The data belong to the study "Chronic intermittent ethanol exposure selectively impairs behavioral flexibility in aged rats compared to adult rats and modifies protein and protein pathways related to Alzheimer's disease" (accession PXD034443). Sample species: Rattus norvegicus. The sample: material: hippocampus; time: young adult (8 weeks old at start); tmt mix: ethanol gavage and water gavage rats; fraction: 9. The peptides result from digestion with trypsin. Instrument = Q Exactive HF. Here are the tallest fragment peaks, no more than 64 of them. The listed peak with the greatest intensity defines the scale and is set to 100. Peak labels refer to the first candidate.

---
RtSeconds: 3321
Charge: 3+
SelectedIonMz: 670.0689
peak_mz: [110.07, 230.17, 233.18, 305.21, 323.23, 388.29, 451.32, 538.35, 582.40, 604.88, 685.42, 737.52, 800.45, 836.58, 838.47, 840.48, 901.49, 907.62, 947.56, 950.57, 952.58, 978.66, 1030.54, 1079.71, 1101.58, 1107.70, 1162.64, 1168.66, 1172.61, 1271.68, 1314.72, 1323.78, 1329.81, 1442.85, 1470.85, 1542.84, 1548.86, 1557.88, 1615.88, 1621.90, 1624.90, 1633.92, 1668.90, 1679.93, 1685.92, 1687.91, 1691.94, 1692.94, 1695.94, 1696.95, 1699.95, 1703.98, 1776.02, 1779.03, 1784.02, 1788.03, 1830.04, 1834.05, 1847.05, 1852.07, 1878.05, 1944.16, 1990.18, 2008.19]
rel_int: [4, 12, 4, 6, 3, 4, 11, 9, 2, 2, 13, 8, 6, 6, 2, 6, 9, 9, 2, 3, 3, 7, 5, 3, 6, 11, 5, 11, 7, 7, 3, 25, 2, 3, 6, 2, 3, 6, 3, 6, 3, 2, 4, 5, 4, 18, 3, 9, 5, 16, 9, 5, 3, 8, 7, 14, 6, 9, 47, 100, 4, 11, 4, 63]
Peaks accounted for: y1 +K(+304.21) = 451.32, y2 +S = 538.35, y3 +F = 685.42, y4 +D = 800.45, y5 +T = 901.49, y6 +E = 1030.54, y7 +A = 1101.58, y8 +A = 1172.61, y9 +V = 1271.68, b1 +(+304.21)-K(+304.21) = 737.52, b2 +V = 836.58, b3 +A = 907.62, b4 +A = 978.66, b5 +E = 1107.70, b6++ +T = 604.88, b7 +D = 1323.78, b8 +F = 1470.85, b9 +S = 1557.88, a5 = 1079.71, a8 = 1442.85, parent = 2008.19, intact tag = 305.21
ID: (+304.21)-K(+304.21)VAAETDFSK(+304.21) (confidence 99%)
Modified residues: a TMTpro tag on the N-terminus, a TMTpro tag on K1 and a TMTpro tag on K10; Elemental formula: C72[13C]21H153N15[15N]6O26; Monoisotopic mass: 2007.1822 Da; Bond coverage: 9 of 9; Protein match: SRC kinase signaling inhibitor 1 (Srcin1, Q9QXY2)